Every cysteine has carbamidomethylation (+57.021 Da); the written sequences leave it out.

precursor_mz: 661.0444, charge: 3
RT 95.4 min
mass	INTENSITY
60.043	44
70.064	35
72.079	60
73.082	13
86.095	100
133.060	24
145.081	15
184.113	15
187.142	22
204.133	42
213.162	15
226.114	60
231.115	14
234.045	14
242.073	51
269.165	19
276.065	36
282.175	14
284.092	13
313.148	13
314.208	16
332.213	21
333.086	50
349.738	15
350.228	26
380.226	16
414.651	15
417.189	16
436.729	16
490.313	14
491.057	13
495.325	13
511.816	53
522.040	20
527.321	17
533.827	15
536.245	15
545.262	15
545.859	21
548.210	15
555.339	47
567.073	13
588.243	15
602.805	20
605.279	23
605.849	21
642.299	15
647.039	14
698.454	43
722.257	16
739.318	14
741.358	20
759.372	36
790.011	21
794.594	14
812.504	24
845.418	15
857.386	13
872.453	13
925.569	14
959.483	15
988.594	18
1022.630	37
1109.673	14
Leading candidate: DCGLTIVLSPQVPK(carb)IIGK
Reliability: very low, 35%
Precursor neutral mass: 1980.111 Da
Interpreted peaks: 204.133 = y2; 698.454 = y6; 349.738 = y6^2+; 925.569 = y8; 1022.630 = y9; 511.816 = y9^2+; 1109.673 = y10; 555.339 = y10^2+; 276.065 = b2; 333.086 = b3; 759.372 = b7; 872.453 = b8; 959.483 = b9; 642.299 = b6-H2O; 741.358 = b7-H2O; 313.148 = int SPQ; 314.208 = int TIV; 495.325 = int PK(carb)II; 60.043 = immonium S; 70.064 = immonium P; 72.079 = immonium V; 86.095 = immonium L/I; 73.082 = immonium V 13C

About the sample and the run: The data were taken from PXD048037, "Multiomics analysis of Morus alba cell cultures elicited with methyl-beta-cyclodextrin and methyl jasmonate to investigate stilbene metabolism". Origin (species): Morus alba. Sample conditions: material: suspension culture cells; extract: total protein, phenol extraction, tryptic digest. Enzyme used for proteolysis: trypsin. Instrument: 6550 iFunnel Q-TOF LC/MS; fragmentation: CID.